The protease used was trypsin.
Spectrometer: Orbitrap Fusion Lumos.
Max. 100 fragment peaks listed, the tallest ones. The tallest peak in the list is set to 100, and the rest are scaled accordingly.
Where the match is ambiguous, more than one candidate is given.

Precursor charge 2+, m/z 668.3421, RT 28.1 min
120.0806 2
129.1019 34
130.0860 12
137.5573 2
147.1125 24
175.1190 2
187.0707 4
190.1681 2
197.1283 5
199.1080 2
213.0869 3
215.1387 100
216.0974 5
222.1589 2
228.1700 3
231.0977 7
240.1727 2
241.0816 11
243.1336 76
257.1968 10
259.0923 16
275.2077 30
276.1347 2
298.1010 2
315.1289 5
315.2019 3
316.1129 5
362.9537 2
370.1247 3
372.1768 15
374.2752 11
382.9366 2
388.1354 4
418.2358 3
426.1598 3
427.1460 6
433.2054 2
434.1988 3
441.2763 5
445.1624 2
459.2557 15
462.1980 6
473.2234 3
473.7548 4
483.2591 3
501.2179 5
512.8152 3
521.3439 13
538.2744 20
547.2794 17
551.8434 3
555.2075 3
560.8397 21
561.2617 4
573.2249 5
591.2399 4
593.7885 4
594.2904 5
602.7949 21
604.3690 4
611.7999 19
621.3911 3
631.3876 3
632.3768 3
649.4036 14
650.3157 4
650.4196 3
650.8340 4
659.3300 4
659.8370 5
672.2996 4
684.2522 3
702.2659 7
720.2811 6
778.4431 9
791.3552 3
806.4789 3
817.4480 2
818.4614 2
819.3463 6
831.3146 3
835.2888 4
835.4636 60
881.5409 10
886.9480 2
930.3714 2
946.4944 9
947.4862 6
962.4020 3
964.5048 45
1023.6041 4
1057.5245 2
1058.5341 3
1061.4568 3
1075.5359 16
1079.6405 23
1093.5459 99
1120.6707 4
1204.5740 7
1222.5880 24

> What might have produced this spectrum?
- LEEEGEQFVKK, confident

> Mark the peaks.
{"immonium F": 120.0806, "y1-H2O+": 129.1019, "y1-NH3+": 130.0860, "y1+": 147.1125, "EG internal": 187.0707, "a2+": 215.1387, "VK internal": 228.1700, "EE-CO internal": 231.0977, "EE-H2O internal": 241.0816, "b2+": 243.1336, "y2-H2O+": 257.1968, "EE internal": 259.0923, "y2+": 275.2077, "QF internal": 276.1347, "EEG-H2O internal": 298.1010, "GEQ internal": 315.1289, "EEG internal": 316.1129, "EEE-H2O internal": 370.1247, "b3+": 372.1768, "y3+": 374.2752, "EEE internal": 388.1354, "y7++": 418.2358, "GEQF internal": 462.1980, "a4+": 473.2234, "y8-H2O++": 473.7548, "b4+": 501.2179, "y4+": 521.3439, "y9-H2O++": 538.2744, "y9++": 547.2794, "y10-H2O++": 602.7949, "y10++": 611.7999, "y5-NH3+": 632.3768, "y5+": 649.4036, "parent-H2O++": 659.3300, "parent-H2O++ 13C": 659.8370, "y6+": 778.4431, "y7-H2O+": 817.4480, "y7+": 835.4636, "y8-H2O+": 946.4944, "y8-NH3+": 947.4862, "b8+": 962.4020, "y8+": 964.5048, "y9-H2O+": 1075.5359, "y9+": 1093.5459, "y10-H2O+": 1204.5740, "y10+": 1222.5880}

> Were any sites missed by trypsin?
No cut occurred after K10, so the count is 1.

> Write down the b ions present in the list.
b2, b3, b4 and b8.